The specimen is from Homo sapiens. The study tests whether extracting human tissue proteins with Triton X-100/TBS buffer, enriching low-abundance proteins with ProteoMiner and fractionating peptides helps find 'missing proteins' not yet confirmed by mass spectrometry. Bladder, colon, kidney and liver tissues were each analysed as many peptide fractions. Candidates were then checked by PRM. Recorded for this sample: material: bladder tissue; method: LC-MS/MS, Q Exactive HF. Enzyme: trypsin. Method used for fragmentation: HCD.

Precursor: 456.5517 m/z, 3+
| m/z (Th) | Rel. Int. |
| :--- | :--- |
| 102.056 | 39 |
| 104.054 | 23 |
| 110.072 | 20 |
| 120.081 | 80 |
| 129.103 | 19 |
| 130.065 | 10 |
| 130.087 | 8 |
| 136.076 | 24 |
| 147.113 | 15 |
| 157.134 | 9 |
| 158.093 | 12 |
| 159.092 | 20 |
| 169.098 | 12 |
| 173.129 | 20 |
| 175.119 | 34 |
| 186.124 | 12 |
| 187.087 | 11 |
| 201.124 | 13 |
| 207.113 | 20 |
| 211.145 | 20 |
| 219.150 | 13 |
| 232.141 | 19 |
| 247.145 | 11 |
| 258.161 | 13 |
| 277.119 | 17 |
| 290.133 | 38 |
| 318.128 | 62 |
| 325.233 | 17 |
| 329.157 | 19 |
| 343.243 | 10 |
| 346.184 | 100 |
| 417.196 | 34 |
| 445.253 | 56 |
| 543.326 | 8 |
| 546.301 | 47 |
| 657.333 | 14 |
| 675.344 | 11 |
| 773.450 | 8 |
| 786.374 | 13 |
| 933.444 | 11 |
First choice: MWVFEETVNGR
P(correct): 0.99
Next best: none
Modified residues: none; Precursor mass error: -0.5 ppm; Explained intensity: 75%; Bond coverage: 8 of 10; Source protein: Glycerol-3-phosphate dehydrogenase 1-like protein (GPD1L, Q8N335); Protein positions: 40-50; Observed mass: 1366.633 Da; Order not fixed by the main ion series: M1-W2, F4-E5
Fragment matches: immonium E at 102.06, immonium M at 104.05, immonium F at 120.08, y1-17 at 158.09, immonium W at 159.09, TV-28 internal at 173.13, y1 at 175.12, TV internal at 201.12, VF-28 internal at 219.15, y2 at 232.14, VF internal at 247.15, FE internal at 277.12, a2 at 290.13, b2 at 318.13, y3-17 at 329.16, y3 at 346.18, b3 at 417.20, y4 at 445.25, y5 at 546.30, y6-18 at 657.33, y6 at 675.34, y7-18 at 786.37, y8-18 at 933.44